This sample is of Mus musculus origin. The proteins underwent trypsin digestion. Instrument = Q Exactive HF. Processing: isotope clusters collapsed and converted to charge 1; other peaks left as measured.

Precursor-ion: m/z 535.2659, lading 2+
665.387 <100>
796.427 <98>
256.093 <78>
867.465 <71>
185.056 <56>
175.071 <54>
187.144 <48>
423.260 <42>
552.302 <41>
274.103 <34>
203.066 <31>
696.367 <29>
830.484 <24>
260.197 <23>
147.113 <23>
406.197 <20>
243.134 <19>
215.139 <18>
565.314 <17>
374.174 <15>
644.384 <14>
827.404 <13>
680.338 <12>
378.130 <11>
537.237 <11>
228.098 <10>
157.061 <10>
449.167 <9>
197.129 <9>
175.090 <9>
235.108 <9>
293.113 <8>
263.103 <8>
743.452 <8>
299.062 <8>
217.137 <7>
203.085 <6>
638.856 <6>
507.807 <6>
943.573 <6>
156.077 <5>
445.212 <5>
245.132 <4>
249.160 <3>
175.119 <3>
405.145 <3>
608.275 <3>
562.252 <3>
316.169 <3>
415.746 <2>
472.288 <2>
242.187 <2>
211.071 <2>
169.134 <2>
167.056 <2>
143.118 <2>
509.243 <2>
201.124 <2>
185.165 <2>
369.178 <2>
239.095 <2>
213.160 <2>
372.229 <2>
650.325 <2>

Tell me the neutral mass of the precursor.
Using (m/z − 1.00728) × 2, the mass is 1068.517 Da.

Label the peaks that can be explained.
ion	m/z
y1	147.113
a2	175.071
internal AM-CO	175.090
b2-H2O	185.056
b2	203.066
internal AM	203.085
internal LE-CO	215.139
internal ML-CO	217.137
y2-H2O	242.187
internal LE	243.134
internal ML	245.132
b3-H2O	256.093
y2	260.197
b3	274.103
internal EY	293.113
internal AML	316.169
internal MLE	374.174
b4	405.145
internal LEY	406.197
y3	423.260
internal AMLE	445.212
internal MLEY	537.237
y4	552.302
y5	665.387
y6	796.427
y7	867.465

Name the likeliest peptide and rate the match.
DSAMLEYLK
Confidence: 0.99

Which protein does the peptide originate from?
Ezrin (Ezr, P26040), residues 185 to 193.

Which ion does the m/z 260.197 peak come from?
The signal at m/z 260.197 corresponds to y2, namely the last 2 residues (LK), charge 1+.